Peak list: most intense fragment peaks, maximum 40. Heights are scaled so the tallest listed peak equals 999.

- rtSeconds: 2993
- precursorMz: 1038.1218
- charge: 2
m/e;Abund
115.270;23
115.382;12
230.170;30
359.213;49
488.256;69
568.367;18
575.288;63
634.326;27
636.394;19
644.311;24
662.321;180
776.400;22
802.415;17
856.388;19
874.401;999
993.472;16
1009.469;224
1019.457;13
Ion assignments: 636.394 is y3, 568.367 is b4, 230.170 is cleaved tag
Proposed sequence: [TMT6plex]-GPLAPQISGLYLPYK[TMT6plex]
Assignment confidence: possible
Could also be: none close

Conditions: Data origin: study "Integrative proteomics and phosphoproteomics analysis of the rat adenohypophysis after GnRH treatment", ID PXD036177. The sample is from Rattus norvegicus. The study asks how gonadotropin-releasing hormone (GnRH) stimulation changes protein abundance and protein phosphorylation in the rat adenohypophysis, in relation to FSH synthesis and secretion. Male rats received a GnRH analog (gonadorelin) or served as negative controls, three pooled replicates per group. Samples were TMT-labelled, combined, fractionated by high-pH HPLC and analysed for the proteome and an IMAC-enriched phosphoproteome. Sample details: material: adenohypophysis; multiplexed conditions: negative control and GnRH (gonadorelin) treated. Protease: trypsin. Acquired on Q Exactive HF with HCD.